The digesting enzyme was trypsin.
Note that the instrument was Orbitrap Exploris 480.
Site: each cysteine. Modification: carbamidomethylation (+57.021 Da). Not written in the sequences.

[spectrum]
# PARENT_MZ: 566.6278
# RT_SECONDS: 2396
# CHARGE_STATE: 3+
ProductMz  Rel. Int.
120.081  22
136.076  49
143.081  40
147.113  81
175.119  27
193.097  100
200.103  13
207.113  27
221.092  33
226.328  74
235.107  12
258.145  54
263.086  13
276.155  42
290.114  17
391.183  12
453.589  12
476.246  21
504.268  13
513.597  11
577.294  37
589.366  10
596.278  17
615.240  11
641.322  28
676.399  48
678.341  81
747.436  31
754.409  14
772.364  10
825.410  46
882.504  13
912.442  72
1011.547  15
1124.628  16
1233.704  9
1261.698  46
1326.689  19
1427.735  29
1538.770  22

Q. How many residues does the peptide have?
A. The peptide has 15 residues.

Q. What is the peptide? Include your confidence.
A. AAQTSDLEKIHLDEK
Confidence: 0.99

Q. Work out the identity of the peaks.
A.
m/z 147.113: y1
m/z 276.155: y2
m/z 391.183: y3
m/z 504.268: y4
m/z 641.322: y5
m/z 754.409: y6
m/z 882.504: y7
m/z 1011.547: y8
m/z 1124.628: y9
m/z 1326.689: y11
m/z 1427.735: y12
m/z 143.081: b2
m/z 258.145: y2-H2O
m/z 1538.770: y13-NH3
Likely also present: GYSFTTTAER (2+), giving y1 175.119, b2 221.092, y4 476.246, y5 577.294, y6 678.341, y7 825.410, y8 912.442